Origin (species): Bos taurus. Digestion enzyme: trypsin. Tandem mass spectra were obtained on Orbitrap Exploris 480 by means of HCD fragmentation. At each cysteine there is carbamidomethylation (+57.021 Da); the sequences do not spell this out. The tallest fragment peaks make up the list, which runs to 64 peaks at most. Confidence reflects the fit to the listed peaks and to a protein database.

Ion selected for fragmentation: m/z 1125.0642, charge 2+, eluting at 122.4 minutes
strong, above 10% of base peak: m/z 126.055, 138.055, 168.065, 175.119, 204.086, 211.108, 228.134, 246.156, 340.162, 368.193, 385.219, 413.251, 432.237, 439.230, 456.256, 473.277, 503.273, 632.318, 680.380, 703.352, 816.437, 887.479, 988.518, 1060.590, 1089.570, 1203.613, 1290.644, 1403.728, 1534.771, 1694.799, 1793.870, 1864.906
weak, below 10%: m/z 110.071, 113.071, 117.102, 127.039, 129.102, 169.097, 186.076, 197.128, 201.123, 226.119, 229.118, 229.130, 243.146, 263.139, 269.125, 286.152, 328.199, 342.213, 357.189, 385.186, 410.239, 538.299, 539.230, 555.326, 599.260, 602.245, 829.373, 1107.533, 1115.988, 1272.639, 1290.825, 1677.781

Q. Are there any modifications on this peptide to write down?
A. The answer is no.

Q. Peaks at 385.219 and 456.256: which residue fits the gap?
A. It works out to 71.037, which fits alanine (A) (residue mass 71.037).

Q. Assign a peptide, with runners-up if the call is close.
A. VERAVCMLSNTTAIAEAWAR
Estimated confidence: 99%

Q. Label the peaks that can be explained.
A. y1 175.119 | a2 201.123 | b2-H2O 211.108 | b2 229.118 | y2-NH3 229.130 | y2 246.156 | internal ER 286.152 | internal ERA 357.189 | b3-NH3 368.193 | b3 385.219 | y3 432.237 | b4-NH3 439.230 | b4 456.256 | y4 503.273 | b5-NH3 538.299 | b5 555.326 | y5 632.318 | y6 703.352 | y7 816.437 | b7-NH3 829.373 | y8 887.479 | y9 988.518 | y10 1089.570 | y11 1203.613 | y12-H2O 1272.639 | y12 1290.644 | y13 1403.728 | y14 1534.771 | y15-NH3 1677.781 | y15 1694.799 | y16 1793.870 | y17 1864.906

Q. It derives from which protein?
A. Tubulin alpha chain (LOC100141266, A0AAA9RSM8), residues 433 to 452.